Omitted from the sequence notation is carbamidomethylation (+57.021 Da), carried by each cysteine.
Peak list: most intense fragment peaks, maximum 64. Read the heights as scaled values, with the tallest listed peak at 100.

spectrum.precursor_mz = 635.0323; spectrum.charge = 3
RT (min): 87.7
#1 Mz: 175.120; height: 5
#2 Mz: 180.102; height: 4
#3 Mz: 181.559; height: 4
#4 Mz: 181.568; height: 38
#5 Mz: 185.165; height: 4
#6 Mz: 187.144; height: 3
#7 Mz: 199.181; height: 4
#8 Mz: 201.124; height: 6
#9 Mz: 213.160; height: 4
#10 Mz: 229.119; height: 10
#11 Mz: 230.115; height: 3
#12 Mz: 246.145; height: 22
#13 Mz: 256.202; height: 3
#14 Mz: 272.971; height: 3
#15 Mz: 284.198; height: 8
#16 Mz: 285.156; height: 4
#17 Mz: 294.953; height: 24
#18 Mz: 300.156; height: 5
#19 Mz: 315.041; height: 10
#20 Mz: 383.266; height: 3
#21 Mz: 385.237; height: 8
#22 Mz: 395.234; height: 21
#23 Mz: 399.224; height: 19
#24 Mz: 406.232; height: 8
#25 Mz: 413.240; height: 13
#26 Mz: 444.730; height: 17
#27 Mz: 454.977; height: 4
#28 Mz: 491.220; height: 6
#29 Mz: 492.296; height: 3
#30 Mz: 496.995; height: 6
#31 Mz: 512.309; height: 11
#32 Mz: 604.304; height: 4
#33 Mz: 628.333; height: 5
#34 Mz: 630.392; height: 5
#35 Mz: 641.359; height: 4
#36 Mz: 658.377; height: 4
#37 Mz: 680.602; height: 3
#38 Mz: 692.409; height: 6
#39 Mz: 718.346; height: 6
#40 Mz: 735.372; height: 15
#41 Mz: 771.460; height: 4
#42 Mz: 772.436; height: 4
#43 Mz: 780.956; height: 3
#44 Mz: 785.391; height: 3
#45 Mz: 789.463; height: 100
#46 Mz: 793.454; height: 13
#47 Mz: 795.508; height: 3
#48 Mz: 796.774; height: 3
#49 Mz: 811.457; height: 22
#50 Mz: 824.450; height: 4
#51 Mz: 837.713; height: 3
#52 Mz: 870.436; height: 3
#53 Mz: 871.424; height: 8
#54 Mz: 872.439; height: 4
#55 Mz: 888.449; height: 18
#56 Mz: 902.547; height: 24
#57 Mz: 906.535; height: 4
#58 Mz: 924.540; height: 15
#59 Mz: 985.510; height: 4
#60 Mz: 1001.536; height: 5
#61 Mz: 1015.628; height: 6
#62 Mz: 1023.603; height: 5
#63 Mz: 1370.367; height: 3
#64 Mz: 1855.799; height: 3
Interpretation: LM(+15.99)TELNK(+42.01)ILPSLK(+42.01)FR, probability 90%
PTMs: oxidation on M2, acetylation on K7 and acetylation on K13
Calculated mass: 1902.0649 Da
Mass error: +5.4 ppm
Protein: Actin-related protein 4 (ARP4, P80428)
Organism: Saccharomyces cerevisiae
Order not fixed by the main ion series: L1-T3, S11-L12, K13-F14
Peak annotations:
#1 Mz: 175.120; height: 5; assignment: y1
#2 Mz: 180.102; height: 4; assignment: none
#3 Mz: 181.559; height: 4; assignment: none
#4 Mz: 181.568; height: 38; assignment: none
#5 Mz: 185.165; height: 4; assignment: none
#6 Mz: 187.144; height: 3; assignment: none
#7 Mz: 199.181; height: 4; assignment: none
#8 Mz: 201.124; height: 6; assignment: int SL
#9 Mz: 213.160; height: 4; assignment: none
#10 Mz: 229.119; height: 10; assignment: none
#11 Mz: 230.115; height: 3; assignment: none
#12 Mz: 246.145; height: 22; assignment: none
#13 Mz: 256.202; height: 3; assignment: int K(+42.01)I-CO
#14 Mz: 272.971; height: 3; assignment: none
#15 Mz: 284.198; height: 8; assignment: int K(+42.01)I
#16 Mz: 285.156; height: 4; assignment: int NK(+42.01)
#17 Mz: 294.953; height: 24; assignment: none
#18 Mz: 300.156; height: 5; assignment: none
#19 Mz: 315.041; height: 10; assignment: none
#20 Mz: 383.266; height: 3; assignment: none
#21 Mz: 385.237; height: 8; assignment: none
#22 Mz: 395.234; height: 21; assignment: y6 2+
#23 Mz: 399.224; height: 19; assignment: none
#24 Mz: 406.232; height: 8; assignment: none
#25 Mz: 413.240; height: 13; assignment: none
#26 Mz: 444.730; height: 17; assignment: b7 2+
#27 Mz: 454.977; height: 4; assignment: none
#28 Mz: 491.220; height: 6; assignment: b4
#29 Mz: 492.296; height: 3; assignment: y3
#30 Mz: 496.995; height: 6; assignment: none
#31 Mz: 512.309; height: 11; assignment: none
#32 Mz: 604.304; height: 4; assignment: b5
#33 Mz: 628.333; height: 5; assignment: none
#34 Mz: 630.392; height: 5; assignment: none
#35 Mz: 641.359; height: 4; assignment: none
#36 Mz: 658.377; height: 4; assignment: none
#37 Mz: 680.602; height: 3; assignment: none
#38 Mz: 692.409; height: 6; assignment: y5
#39 Mz: 718.346; height: 6; assignment: b6
#40 Mz: 735.372; height: 15; assignment: none
#41 Mz: 771.460; height: 4; assignment: y12 2+
#42 Mz: 772.436; height: 4; assignment: y6-NH3
#43 Mz: 780.956; height: 3; assignment: none
#44 Mz: 785.391; height: 3; assignment: none
#45 Mz: 789.463; height: 100; assignment: y6
#46 Mz: 793.454; height: 13; assignment: none
#47 Mz: 795.508; height: 3; assignment: none
#48 Mz: 796.774; height: 3; assignment: none
#49 Mz: 811.457; height: 22; assignment: none
#50 Mz: 824.450; height: 4; assignment: b7-CH4SO
#51 Mz: 837.713; height: 3; assignment: none
#52 Mz: 870.436; height: 3; assignment: b7-H2O
#53 Mz: 871.424; height: 8; assignment: b7-NH3
#54 Mz: 872.439; height: 4; assignment: none
#55 Mz: 888.449; height: 18; assignment: b7
#56 Mz: 902.547; height: 24; assignment: y7
#57 Mz: 906.535; height: 4; assignment: none
#58 Mz: 924.540; height: 15; assignment: none
#59 Mz: 985.510; height: 4; assignment: none
#60 Mz: 1001.536; height: 5; assignment: b8
#61 Mz: 1015.628; height: 6; assignment: y8
#62 Mz: 1023.603; height: 5; assignment: none
#63 Mz: 1370.367; height: 3; assignment: none
#64 Mz: 1855.799; height: 3; assignment: none

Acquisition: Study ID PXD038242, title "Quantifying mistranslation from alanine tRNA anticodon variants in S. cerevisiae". Sample source (organism): Saccharomyces cerevisiae. Conditions of this sample: material: cells; medium: medium lacking leucine and uracil. The sample was digested using trypsin. Instrument: Orbitrap Eclipse; fragmentation: HCD.